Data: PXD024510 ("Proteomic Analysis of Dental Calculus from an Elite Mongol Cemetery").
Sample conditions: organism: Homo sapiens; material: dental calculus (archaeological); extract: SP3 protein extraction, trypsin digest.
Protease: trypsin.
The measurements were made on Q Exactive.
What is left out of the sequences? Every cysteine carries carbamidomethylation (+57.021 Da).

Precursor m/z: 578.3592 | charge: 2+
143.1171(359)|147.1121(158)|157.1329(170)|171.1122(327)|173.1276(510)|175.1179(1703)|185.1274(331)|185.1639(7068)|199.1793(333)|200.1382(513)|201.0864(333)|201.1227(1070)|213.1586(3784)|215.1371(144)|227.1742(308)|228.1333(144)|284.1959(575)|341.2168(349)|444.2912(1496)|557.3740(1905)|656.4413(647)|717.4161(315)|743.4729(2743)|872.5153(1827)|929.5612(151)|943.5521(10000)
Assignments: 175.1179 -> y1; 444.2912 -> y4; 557.3740 -> y5; 656.4413 -> y6; 743.4729 -> y7; 872.5153 -> y8; 943.5521 -> y9; 213.1586 -> b2; 284.1959 -> b3; 185.1639 -> a2; 143.1171 -> int LG-28; 157.1329 -> int IA-28; 171.1122 -> int LG; 185.1274 -> int IA; 201.0864 -> int AE
Top candidate: VIAESVLGIVR
ID confidence: 99%
PTMs: none; Theoretical neutral mass: 1154.7023 Da; Matched intensity: 89%; Order taken from the database: V1-I2, G8-V10